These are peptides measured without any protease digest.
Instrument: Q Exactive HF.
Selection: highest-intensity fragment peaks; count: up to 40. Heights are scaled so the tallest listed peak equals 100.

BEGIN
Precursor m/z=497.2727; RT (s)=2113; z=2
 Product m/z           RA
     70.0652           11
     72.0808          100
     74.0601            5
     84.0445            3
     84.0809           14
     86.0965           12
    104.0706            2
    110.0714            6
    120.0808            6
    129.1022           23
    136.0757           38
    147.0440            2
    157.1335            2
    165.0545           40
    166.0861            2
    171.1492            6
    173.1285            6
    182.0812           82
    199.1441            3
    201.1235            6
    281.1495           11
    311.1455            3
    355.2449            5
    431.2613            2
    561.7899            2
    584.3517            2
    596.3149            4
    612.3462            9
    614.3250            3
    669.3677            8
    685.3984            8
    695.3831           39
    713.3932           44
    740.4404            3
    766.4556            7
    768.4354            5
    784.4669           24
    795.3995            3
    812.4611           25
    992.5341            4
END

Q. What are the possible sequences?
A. VVREGATVY
Confidence: 99%

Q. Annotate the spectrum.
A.
72.0808	imm(V)
74.0601	imm(T)
84.0445	imm(E-H2O)
136.0757	imm(Y)
171.1492	a2
173.1285	internal-TV-CO
182.0812	y1
199.1441	b2
201.1235	internal-TV
281.1495	y2
355.2449	b3
584.3517	a6
612.3462	b6
685.3984	a7
695.3831	b7-H2O
713.3932	b7
784.4669	a8
795.3995	y7
812.4611	b8

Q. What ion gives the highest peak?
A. That's imm(V) at m/z 72.0808, in other words the immonium ion of valine.

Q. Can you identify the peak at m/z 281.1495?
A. You are looking at y2 at m/z 281.1495, which corresponds to the last 2 residues (VY), charge 1+.

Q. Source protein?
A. Pyrroline-5-carboxylate reductase 1, mitochondrial (PYCR1, P32322, Homo sapiens), residues 127 to 135.

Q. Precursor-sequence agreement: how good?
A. Calculation gives m/z 497.2718, hence an error of +1.8 ppm.